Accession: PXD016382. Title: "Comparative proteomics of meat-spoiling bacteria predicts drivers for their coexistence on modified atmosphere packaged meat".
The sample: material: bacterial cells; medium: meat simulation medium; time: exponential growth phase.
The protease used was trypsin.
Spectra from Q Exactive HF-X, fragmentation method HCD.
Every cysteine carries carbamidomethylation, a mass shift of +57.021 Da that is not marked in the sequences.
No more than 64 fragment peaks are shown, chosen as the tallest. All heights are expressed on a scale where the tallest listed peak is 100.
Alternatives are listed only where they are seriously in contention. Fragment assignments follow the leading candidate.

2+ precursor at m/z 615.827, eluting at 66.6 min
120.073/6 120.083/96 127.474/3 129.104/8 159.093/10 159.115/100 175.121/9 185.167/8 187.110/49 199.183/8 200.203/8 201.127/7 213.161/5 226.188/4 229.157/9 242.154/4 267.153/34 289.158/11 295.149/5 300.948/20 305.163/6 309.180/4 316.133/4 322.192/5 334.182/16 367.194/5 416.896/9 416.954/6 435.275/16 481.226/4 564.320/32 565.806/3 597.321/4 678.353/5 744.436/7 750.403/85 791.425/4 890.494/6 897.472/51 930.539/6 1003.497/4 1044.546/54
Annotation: Imm-F at 120.083, Imm-W at 159.093, a2 at 159.115, y1 at 175.121, b2 at 187.110, int(FF-CO) at 267.153, int(FF) at 295.149, y2-NH3 at 305.163, int(WE) at 316.133, y2 at 322.192, b3 at 334.182, y5-NH3^2 at 367.194, y3 at 435.275, int(FFW) at 481.226, y4 at 564.320, y5 at 750.403, y6 at 897.472, y7 at 1044.546
Possible peptides:
  SVFFWEIFR - 0.99
Formula: C63H83N13O13
Calculated monoisotopic mass: 1229.6233 Da
Intensity explained: 79%
Bond coverage: 7 of 8
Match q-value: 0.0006
Protein match: Helix-turn-helix domain-containing protein (RAK27_15050, A0AAW9JZB7)
Precursor neutral mass: 1229.639 Da
Termini: one end was not made by the enzyme
Residues the ladder does not order: S1-V2